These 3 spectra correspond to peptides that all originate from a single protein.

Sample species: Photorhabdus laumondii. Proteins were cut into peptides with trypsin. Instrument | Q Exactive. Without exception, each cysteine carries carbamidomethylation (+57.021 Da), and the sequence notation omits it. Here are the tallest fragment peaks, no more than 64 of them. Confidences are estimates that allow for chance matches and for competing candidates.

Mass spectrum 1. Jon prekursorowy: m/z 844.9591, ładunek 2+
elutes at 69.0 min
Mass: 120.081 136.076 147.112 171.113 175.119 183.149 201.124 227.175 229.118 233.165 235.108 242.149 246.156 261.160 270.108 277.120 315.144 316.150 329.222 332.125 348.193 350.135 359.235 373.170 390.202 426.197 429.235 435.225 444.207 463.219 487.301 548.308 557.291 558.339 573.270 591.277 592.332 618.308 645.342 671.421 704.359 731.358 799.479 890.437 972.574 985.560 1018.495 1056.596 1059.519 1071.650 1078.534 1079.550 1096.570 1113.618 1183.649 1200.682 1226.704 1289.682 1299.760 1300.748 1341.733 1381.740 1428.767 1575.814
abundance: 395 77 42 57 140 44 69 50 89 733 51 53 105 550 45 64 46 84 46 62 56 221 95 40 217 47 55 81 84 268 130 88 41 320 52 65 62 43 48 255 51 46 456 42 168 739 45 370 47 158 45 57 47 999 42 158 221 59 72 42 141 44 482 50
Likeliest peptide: IFSDLGAWQIAQLAR
Estimated probability: 99%
Identified fragments: immonium F 120.081; LG internal 171.113; y1 175.119; DL-CO internal 201.124; DL internal 229.118; a2 233.165; FS internal 235.108; QI internal 242.149; y2 246.156; b2 261.160; WQ internal 315.144; SDL internal 316.150; FSD-H2O internal 332.125; b3 348.193; FSD internal 350.135; y3 359.235; SDLG internal 373.170; a4 435.225; b4 463.219; y4 487.301; y5 558.339; y6 671.421; b7 704.359; y7 799.479; b8 890.437; y8 985.560; b9 1018.495; y9 1056.596; y10-NH3 1096.570; y10 1113.618; y11 1226.704; y12 1341.733; y13 1428.767; y14 1575.814
Another precursor seems to contribute: LFEVEVEGVNTLLVK (2+, m/z 844.98): y1 147.112; b3 390.202; b5 618.308; y9 972.574; y10 1071.650; y11 1200.682; y12 1299.760

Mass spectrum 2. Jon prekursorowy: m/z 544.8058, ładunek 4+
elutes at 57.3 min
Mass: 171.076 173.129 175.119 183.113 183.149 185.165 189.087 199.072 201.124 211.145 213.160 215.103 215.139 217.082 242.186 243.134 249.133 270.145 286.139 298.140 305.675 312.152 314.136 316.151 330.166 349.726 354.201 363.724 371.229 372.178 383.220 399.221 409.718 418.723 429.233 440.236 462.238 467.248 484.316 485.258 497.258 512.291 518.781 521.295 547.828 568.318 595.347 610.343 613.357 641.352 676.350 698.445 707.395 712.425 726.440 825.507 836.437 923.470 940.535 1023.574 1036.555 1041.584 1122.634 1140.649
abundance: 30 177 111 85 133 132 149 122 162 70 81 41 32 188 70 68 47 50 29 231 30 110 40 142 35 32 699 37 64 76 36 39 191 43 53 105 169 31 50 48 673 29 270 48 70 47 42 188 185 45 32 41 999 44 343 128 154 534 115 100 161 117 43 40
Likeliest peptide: LKELELVDTVISEPLGGAHR
Estimated probability: 99%
Identified fragments: TV-CO internal 173.129; y1 175.119; TV-H2O internal 183.113; PL-CO internal 183.149; LV-CO internal 185.165; DT-CO internal 189.087; DT-H2O internal 199.072; TV internal 201.124; PL internal 211.145; LV internal 213.160; VD internal 215.103; EL-CO internal 215.139; DT internal 217.082; b2 242.186; EL internal 243.134; y5^2+ 249.133; VDT-H2O internal 298.140; y6^2+ 305.675; ISE-H2O internal 312.152; SEP internal 314.136; VDT internal 316.151; ISE internal 330.166; y7^2+ 354.201; b6^2+ 363.724; b3 371.229; ELE internal 372.178; y8-H2O^2+ 409.718; y8^2+ 418.723; LVDT internal 429.233; y4 440.236; y9^2+ 462.238; b4 484.316; ELEL internal 485.258; y5 497.258; b9-H2O^2+ 512.291; y10^2+ 518.781; b9^2+ 521.295; y11^2+ 568.318; b5-H2O 595.347; y6 610.343; b5 613.357; y13^2+ 676.350; a6 698.445; y7 707.395; b6 726.440; b7 825.507; y8 836.437; y9 923.470; b8 940.535; b9-H2O 1023.574; y10 1036.555; b9 1041.584; b10-H2O 1122.634; b10 1140.649

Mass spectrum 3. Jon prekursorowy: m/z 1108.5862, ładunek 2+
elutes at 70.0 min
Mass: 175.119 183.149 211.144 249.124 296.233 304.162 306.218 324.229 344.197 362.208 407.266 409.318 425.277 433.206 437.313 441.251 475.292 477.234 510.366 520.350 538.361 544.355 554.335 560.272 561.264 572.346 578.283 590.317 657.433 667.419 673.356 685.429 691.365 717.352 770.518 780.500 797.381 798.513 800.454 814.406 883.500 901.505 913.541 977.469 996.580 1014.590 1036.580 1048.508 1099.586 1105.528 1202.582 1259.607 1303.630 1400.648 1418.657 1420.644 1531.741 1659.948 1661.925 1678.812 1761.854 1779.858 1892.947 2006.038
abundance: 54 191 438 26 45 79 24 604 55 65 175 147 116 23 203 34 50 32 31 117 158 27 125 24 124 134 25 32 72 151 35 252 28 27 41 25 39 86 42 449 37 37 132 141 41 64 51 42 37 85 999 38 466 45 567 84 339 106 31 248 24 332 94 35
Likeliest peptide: LPIITFIDTPGAYPGVGAEER
Estimated probability: 99%
Identified fragments: y1 175.119; a2 183.149; b2 211.144; TF internal 249.124; a3 296.233; y2 304.162; b3-H2O 306.218; b3 324.229; ITF-H2O internal 344.197; ITF internal 362.208; a4 409.318; PIIT internal 425.277; y3 433.206; b4 437.313; IITF internal 475.292; TFID internal 477.234; a5 510.366; b5-H2O 520.350; b5 538.361; y5 561.264; PIITF internal 572.346; a6 657.433; b6-H2O 667.419; b6 685.429; y7 717.352; a7 770.518; b7-H2O 780.500; y8-NH3 797.381; b7 798.513; y8 814.406; b8 913.541; y9 977.469; b9-H2O 996.580; b9 1014.590; y10 1048.508; precursor-H2O^2+ 1099.586; y11 1105.528; y12 1202.582; y13 1303.630; y14-H2O 1400.648; y14 1418.657; y15 1531.741; y16 1678.812; y17-H2O 1761.854; y17 1779.858; y18 1892.947; y19 2006.038

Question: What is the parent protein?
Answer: Acetyl-coenzyme A carboxylase carboxyl transferase subunit alpha (accA, Q7N8N1).

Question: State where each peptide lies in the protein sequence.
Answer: IFSDLGAWQIAQLAR (54-68), LPIITFIDTPGAYPGVGAEER (155-175), LKELELVDTVISEPLGGAHR (258-277).

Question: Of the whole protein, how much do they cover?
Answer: Coverage = 56/319 residues = 18%.